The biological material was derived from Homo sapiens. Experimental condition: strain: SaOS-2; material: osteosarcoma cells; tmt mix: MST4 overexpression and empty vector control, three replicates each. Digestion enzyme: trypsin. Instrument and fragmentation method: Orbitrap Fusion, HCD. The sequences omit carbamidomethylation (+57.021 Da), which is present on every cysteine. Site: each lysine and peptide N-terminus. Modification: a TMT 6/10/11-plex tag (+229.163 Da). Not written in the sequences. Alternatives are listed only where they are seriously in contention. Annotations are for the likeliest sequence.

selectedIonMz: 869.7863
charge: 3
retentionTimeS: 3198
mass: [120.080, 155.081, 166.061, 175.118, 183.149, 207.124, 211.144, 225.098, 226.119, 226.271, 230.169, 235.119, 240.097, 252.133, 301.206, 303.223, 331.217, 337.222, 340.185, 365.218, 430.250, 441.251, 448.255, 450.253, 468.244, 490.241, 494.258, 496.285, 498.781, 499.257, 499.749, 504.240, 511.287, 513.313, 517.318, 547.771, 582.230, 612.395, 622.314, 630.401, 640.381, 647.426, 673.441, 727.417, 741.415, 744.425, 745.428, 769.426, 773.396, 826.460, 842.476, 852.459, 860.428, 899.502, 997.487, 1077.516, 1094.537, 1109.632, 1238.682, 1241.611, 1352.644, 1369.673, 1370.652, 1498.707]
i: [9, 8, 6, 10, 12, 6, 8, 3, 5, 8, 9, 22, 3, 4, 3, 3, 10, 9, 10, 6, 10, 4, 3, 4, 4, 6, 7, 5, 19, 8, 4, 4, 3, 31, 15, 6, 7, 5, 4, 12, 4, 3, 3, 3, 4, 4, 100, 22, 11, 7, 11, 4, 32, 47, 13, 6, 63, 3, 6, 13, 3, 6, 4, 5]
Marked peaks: 175.118: y1+ +R; 513.313: y4+ +PQL; 773.396: y6+ +ME; 860.428: y7+ +S; 997.487: y8+ +H; 1094.537: y9+ +P; 547.771: y9++; 1241.611: y10+ +F; 1369.673: y11+ +Q; 1498.707: y12+ +E; 331.217: b1+ +T; 517.318: b3+ +VS; 630.401: b4+ +L; 745.428: b5+ +D; 842.476: b6+ +P; 899.502: b7+ +G; 1109.632: b9+ +PL; 1238.682: b10+ +E; 496.285: y4-NH3+; 490.241: y8-H2O++; 1077.516: y9-NH3+; 1352.644: y11-NH3+; 612.395: b4-H2O+; 727.417: b5-H2O+; 303.223: a1+; 155.081: internal PG; 183.149: internal PL-CO; 207.124: internal PH-CO; 211.144: internal PL; 225.098: internal HS; 226.119: internal PQ; 235.119: internal PH; 252.133: internal PGP; 340.185: internal PLE; 365.218: internal PGPL; 468.244: internal PLEQ; 494.258: internal PGPLE; 582.230: internal PHSME; 120.080: F immonium; 230.169: whole tag
Proposed peptide: TVSLDPGPLEQFPHSMEPQLR [secure, 99%]
PTMs: only the fixed ones; Calculated mass: 2606.3366 Da; Precursor error: +0.2 ppm; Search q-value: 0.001; Organism: Homo sapiens; Specificity: one end was not made by the enzyme; Stretches of unproven order: V2-S3, P8-L9, M16-E17, P18-L20